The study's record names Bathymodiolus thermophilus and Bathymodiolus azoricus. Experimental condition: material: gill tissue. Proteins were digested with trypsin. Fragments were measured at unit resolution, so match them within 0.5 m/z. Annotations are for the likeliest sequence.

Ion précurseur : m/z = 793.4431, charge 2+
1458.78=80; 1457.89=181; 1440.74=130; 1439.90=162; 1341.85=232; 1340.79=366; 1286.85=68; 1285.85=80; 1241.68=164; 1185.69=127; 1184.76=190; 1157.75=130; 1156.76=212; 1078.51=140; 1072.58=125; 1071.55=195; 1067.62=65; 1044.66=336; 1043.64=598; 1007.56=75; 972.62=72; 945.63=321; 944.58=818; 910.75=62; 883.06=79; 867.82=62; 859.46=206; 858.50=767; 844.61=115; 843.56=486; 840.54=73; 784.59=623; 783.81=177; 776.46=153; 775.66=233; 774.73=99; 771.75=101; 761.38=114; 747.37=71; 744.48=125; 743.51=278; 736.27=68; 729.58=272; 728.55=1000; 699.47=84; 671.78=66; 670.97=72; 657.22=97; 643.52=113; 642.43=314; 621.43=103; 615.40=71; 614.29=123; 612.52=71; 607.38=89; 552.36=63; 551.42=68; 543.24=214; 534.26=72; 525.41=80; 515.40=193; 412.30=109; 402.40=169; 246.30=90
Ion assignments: 246.30: y2, 402.40: y4, 412.30: b4-H2O, 515.40: y5, 525.41: b5-H2O, 543.24: b5, 621.43: b13(2+), 642.43: b6, 643.52: b6 isotope, 670.97: b14(2+), 728.55: y8, 743.51: b7, 744.48: b7 isotope, 784.59: parent-H2O(2+), 840.54: b8-H2O, 843.56: y9, 844.61: y9 isotope, 858.50: b8, 859.46: b8 isotope, 944.58: y10, 945.63: y10 isotope, 972.62: b10, 1043.64: y11, 1044.66: y11 isotope, 1071.55: b11, 1072.58: b11 isotope, 1156.76: y12, 1157.75: y12 isotope, 1184.76: b12, 1185.69: b12 isotope, 1241.68: b13, 1285.85: y13, 1286.85: y13 isotope, 1340.79: b14, 1341.85: b14 isotope, 1439.90: b15, 1440.74: b15 isotope, 1457.89: y15, 1458.78: y15 isotope
Putative IDs: {"KGDEIVTN[+0.9840]GGVIGVVK": "99%"}
Mods: deamidation on N8 | Molecular formula: C69H120N18O24 | Calculated mass: 1584.8723 Da | Mass error: -0.4 ppm | Matched intensity: 79% | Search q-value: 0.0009 | Observed mass: 1584.872 Da